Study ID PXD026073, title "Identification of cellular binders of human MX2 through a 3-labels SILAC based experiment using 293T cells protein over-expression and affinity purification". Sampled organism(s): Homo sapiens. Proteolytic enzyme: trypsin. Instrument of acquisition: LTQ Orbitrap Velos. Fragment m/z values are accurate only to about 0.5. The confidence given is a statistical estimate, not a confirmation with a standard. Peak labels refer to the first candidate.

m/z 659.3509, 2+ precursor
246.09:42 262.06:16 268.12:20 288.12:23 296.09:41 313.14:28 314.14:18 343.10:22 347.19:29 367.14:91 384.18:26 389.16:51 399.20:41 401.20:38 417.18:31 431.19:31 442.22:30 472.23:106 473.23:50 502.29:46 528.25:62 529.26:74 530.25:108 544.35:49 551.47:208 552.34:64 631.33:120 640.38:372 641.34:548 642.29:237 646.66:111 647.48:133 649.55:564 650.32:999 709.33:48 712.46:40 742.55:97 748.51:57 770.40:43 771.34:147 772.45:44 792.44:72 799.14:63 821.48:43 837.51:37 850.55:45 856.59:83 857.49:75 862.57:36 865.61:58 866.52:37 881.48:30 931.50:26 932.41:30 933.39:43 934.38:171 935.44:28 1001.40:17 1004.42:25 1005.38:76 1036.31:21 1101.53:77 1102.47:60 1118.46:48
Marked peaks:
314.14 → y2 +YK(+4)
401.20 → y3 +S
771.34 → y6 +LEQ
934.38 → y7 +Y
1005.38 → y8 +A
1118.46 → y9 +L
313.14 → b3 +QAL
1004.42 → b9
1101.53 → y9-NH3
367.14 → b4-NH3
530.25 → b5-NH3
650.32 → p-H2O++
935.44 → y7 13C
1102.47 → y9-NH3 13C
Ranking:
  QALAYLEQSYK(+4) 0.99
Error: -3.2 ppm; Bonds covered: 6 of 10; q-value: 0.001; From protein: Nuclear pore complex protein Nup93 (NUP93, Q8N1F7); Residues: 257-267; Organism: Homo sapiens; Residues whose order the peaks leave open: Q1-A2, L6-Q8, Y10-K11